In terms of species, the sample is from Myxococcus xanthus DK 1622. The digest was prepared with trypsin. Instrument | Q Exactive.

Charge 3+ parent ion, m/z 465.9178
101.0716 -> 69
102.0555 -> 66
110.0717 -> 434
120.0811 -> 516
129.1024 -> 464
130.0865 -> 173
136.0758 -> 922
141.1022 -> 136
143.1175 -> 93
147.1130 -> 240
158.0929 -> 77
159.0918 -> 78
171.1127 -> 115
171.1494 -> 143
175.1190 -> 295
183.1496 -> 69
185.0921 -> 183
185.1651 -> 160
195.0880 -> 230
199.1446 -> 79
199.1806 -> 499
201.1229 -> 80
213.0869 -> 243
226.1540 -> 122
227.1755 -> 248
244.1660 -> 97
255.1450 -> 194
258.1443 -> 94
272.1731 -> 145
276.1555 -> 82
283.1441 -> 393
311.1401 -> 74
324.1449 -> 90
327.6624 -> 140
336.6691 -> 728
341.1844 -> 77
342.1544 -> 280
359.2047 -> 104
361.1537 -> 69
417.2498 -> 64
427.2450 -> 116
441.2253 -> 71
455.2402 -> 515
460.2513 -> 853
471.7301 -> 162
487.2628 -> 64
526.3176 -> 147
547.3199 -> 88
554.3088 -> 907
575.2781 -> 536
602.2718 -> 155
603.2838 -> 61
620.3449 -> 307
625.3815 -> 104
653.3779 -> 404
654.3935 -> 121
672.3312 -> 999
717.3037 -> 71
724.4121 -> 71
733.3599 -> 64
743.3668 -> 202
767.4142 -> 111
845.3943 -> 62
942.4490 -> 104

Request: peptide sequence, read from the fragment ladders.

The precursor ion at m/z 465.9178 carries charge 3+, so its neutral mass is 1394.732 Da.

y ions: C-terminus first, starting mass water plus a proton (19.018):
y1 175.1190: +156.1012 = R
y2 272.1731: +97.0541 = P
y3 359.2047: +87.0316 = S
y4 460.2513: +101.0466 = T
y5 575.2781: +115.0268 = D
y6 672.3312: +97.0531 = P
y7 743.3668: +71.0356 = A
Going from the last y ion to the whole peptide (MH+): 652.37 = a stretch that the mass alone does not identify

Starting from a proton (1.007), the b series reads from the N-terminus:
b2 195.0880: +194.0807 = tentatively G + H, order unknown
b3 342.1544: +147.0664 = F
b4 455.2402: +113.0858 = L/I
b5 554.3088: +99.0686 = V
b6 653.3779: +99.0691 = V
b7 724.4121: +71.0342 = A

Partial sequence: [194.0807 Da]FLVVAPDTSPR. Any L could be I.

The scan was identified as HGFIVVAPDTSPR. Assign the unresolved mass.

194.0807 Da is HG, whose residues add up to 194.080.
Peptide mass: 1394.731 Da (calculated).

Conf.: confident, 99%
Ions assigned: 672.3312 [y6], 554.3088 [b5], 460.2513 [y4], 336.6691 [y6++], 575.2781 [y5], 120.0811 [imm. F], 455.2402 [b4], 110.0717 [imm. H], 653.3779 [b6], 175.1190 [y1], 342.1544 [b3], 213.0869 [int(PD)], 195.0880 [b2], 743.3668 [y7], 255.1450 [y2-NH3], 185.0921 [int(SP)], 526.3176 [a5], 272.1731 [y2], 171.1494 [int(VV-CO)], 327.6624 [y6-H2O++], 427.2450 [a4], 171.1127 [int(VA)], 625.3815 [a6], 359.2047 [y3], 143.1175 [int(VA-CO)], 324.1449 [b3-H2O], 199.1446 [int(VV)], 158.0929 [y1-NH3], 724.4121 [b7], 417.2498 [int(GFIV)]